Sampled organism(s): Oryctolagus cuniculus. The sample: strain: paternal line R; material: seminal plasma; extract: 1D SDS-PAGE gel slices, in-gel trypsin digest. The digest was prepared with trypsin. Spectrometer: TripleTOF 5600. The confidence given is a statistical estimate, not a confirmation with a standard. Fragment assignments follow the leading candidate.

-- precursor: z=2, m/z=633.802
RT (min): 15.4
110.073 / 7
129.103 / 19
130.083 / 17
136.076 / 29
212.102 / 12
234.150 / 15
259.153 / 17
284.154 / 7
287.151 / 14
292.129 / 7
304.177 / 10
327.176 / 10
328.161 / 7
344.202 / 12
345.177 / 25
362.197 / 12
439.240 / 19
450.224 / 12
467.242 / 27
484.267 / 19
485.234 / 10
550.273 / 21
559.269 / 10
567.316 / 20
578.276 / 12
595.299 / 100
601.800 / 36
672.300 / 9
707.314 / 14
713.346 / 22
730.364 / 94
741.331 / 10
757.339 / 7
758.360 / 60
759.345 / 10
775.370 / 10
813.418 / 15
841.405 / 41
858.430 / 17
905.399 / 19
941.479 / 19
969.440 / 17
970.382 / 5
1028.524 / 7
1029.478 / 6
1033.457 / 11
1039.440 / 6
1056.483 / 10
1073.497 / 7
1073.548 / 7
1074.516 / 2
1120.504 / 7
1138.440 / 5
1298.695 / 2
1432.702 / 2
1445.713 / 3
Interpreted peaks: y(5) = 672.300 | b(2) +RF = 304.177 | b(3) +Y = 467.242 | b(4) +Q = 595.299 | b(5) +Y = 758.360 | b(6) +M(+15.99) = 905.399 | b(7) +Q = 1033.457 | b(8) +S = 1120.504 | y(1)-H2O = 129.103 | y(3)-NH3 = 345.177 | b(2)-NH3 = 287.151 | b(4)-NH3 = 578.276 | b(5)-NH3 = 741.331 | b(6)-CH4SO = 841.405 | a(3) = 439.240 | a(5) = 730.364 | p-CH4SO++ = 601.800 | imm Y = 136.076
Candidate sequences:
1. RFYQYM(+15.99)QSK [high]
Calculated monoisotopic mass: 1265.5863 Da | Share of listed intensity explained: 57% | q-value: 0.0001 | Protein match: Uncharacterized protein (A0A5F9DN87) | Protein positions: 46-54 | Organism: Oryctolagus cuniculus | Measured neutral mass: 1265.589 Da